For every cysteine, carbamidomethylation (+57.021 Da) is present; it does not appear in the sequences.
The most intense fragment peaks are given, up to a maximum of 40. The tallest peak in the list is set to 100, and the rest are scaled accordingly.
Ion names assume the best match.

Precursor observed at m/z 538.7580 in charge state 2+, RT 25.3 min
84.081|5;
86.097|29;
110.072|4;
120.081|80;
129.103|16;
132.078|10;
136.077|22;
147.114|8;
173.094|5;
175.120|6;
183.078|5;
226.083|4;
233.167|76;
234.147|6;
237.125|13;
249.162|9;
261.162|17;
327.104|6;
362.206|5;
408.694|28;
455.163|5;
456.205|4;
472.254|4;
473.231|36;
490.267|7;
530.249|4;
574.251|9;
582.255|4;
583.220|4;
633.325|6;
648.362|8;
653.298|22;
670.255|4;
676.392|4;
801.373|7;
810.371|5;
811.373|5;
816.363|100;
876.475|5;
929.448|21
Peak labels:
  147.114 y1 +K
  234.147 y2 +S
  362.206 y3 +Q
  490.267 y4 +Q
  653.298 y5 +M[Dioxidation]
  816.363 y6 +Y
  929.448 y7 +L
  261.162 b2 +FL
  129.103 y1-H2O
  472.254 y4-H2O
  237.125 y4-NH3^2+
  233.167 a2
  530.249 precursor-NH3^2+
  327.104 YM[Dioxidation] internal
  455.163 YM[Dioxidation]Q internal
  583.220 YM[Dioxidation]QQ internal
  84.081 immonium K-NH3
  86.097 immonium L/I
  120.081 immonium F
  136.077 immonium Y
Possible identities:
1) FLYM[Dioxidation]QQSK: fairly confident
Mods: dioxidation on M4 | Elemental formula: C48H73N11O15S | Monoisotopic mass: 1075.5008 Da | Precursor mass error: +0.6 ppm | Measured neutral mass: 1075.501 Da | Order not shown by the fragments: none

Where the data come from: The sample derives from Prevotella intermedia ATCC 25611 = DSM 20706. Sample conditions: strain: ATCC 25611. The digesting enzyme was trypsin. Spectra were acquired on Orbitrap Fusion Lumos.